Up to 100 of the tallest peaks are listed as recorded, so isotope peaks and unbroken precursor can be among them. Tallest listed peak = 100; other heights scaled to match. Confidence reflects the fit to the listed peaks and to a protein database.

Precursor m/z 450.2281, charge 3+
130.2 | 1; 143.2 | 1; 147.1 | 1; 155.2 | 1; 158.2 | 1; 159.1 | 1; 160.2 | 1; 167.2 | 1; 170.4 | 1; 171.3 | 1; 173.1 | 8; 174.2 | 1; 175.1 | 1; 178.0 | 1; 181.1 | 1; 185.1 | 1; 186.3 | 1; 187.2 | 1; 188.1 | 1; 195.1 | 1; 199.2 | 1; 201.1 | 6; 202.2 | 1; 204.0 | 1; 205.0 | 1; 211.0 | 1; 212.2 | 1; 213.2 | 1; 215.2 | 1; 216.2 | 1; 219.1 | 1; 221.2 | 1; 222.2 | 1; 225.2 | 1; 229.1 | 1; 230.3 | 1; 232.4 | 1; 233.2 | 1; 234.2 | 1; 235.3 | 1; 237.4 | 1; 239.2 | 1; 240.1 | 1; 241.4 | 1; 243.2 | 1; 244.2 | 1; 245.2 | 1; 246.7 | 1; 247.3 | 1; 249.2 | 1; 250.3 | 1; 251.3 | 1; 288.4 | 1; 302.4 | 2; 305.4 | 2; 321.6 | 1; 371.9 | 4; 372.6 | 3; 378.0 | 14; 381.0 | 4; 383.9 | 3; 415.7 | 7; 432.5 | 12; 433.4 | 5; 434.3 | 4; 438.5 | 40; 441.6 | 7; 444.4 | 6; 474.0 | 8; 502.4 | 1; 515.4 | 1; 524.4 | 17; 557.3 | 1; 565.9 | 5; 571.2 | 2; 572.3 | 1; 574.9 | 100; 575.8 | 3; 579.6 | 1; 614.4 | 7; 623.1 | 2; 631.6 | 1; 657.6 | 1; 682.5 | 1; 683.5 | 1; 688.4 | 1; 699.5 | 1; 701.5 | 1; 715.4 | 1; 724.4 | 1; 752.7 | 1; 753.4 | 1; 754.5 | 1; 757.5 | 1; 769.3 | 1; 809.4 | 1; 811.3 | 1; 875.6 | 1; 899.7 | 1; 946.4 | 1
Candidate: SLTTADQAEKER
Probability: 90%
Monoisotopic mass: 1347.6630 Da; Share of listed intensity explained: 80%; Bonds covered: 6 of 11; Measured neutral mass: 1347.662 Da
Assignments: {"574.9": "y10++", "438.5": "y7++", "524.4": "y9++", "378.0": "y10-H2O+++ or y10-NH3+++", "432.5": "y3", "173.1": "a2", "474.0": "y8++", "614.4": "y5-H2O", "201.1": "b2", "444.4": "p-H2O+++", "565.9": "y10-H2O++", "371.9": "y6-H2O++", "381.0": "y6++", "383.9": "y10+++"}

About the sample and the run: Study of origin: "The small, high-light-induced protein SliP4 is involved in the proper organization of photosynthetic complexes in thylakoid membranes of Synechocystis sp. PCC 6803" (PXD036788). Derived from Synechocystis sp. PCC 6803. The study characterises SliP4, a 37-amino-acid high-light-induced protein of Synechocystis sp. PCC 6803, and its association with photosystem I, photosystem II and NDH1 complexes. FLAG-tagged SliP4 and associated proteins were purified from wild-type, PSI-less and PSII-less backgrounds, separated by native and SDS gels, and gel bands or spots were identified by mass spectrometry. The protein sample was treated with trypsin for digestion. Spectra from LTQ Orbitrap Velos. Fragment m/z values are accurate only to about 0.5.